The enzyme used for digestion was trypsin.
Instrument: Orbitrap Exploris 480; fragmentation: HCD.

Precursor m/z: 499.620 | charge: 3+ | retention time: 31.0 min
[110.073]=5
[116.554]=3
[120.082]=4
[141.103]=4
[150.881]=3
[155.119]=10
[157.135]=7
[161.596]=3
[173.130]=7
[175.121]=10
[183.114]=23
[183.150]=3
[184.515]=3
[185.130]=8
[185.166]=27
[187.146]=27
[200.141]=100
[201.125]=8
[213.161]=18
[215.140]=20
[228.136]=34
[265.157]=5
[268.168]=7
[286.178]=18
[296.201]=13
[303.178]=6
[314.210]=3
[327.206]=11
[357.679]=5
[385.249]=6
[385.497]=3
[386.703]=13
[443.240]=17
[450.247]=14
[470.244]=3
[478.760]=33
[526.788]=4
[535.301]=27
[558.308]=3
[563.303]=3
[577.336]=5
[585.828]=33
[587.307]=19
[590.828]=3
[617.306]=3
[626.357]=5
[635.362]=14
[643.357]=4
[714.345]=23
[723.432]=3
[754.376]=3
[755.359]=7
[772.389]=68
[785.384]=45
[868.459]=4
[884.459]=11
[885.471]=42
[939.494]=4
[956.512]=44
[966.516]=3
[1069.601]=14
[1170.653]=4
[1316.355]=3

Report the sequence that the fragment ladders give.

Precursor: m/z 499.620; charge: 3+; neutral mass: 1495.838 Da.

We read the y series from the C-terminus, starting from water plus a proton (19.018):
y1 175.121: +156.103 = R
y2 303.178: +128.057 = Q
y3 450.247: +147.069 = F
y4 587.307: +137.060 = H
y6 772.389: +185.082 = maybe A + N, or G + Q; order not shown
y7 885.471: +113.082 = L/I
y8 956.512: +71.041 = A
y9 1069.601: +113.089 = L/I
y10 1170.653: +101.052 = T
MH+ - last y ion: 326.19 = a gap, not read here

b series, N-terminal end first, starting from the mass of a proton (1.007):
b2 228.136: +227.129 = maybe A + R, or L/I + N, or Q + V; order not shown
b3 327.206: +99.070 = V

Result: <gap 227.129>VTLAL<gap 185.082>HFQR, incomplete where a mass is shown. Mass does not tell L from I, so L stands for either.

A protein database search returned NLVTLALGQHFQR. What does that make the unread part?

Gap 227.129 -> NL (227.127)
Gap 185.082 -> GQ (185.080)
The peptide's calculated mass is 1495.826 Da.

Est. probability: 99%
Peak identities: 110.073 [imm. H] | 120.082 [imm. F] | 157.135 [internal LA-CO] | 173.130 [internal VT-CO] | 175.121 [y1+] | 183.114 [internal VT-H2O] | 185.130 [internal LA] | 185.166 [internal LV-CO] | 187.146 [internal TL-CO] | 200.141 [a2+] | 201.125 [internal VT] | 213.161 [internal LV] | 215.140 [internal TL] | 228.136 [b2+] | 268.168 [internal TLA-H2O] | 286.178 [internal TLA] | 296.201 [internal LVT-H2O] | 303.178 [y2+] | 314.210 [internal LVT] | 327.206 [b3+] | 385.249 [internal VTLA] | 386.703 [y6++] | 443.240 [y7++] | 450.247 [y3+] | 470.244 [y8-NH3++] | 478.760 [y8++] | 526.788 [y9-NH3++] | 535.301 [y9++] | 585.828 [y10++] | 587.307 [y4+] | 626.357 [y11-H2O++] | 635.362 [y11++] | 755.359 [y6-NH3+] | 772.389 [y6+] | 868.459 [y7-NH3+] | 885.471 [y7+] | 939.494 [y8-NH3+] | 956.512 [y8+] | 1069.601 [y9+] | 1170.653 [y10+]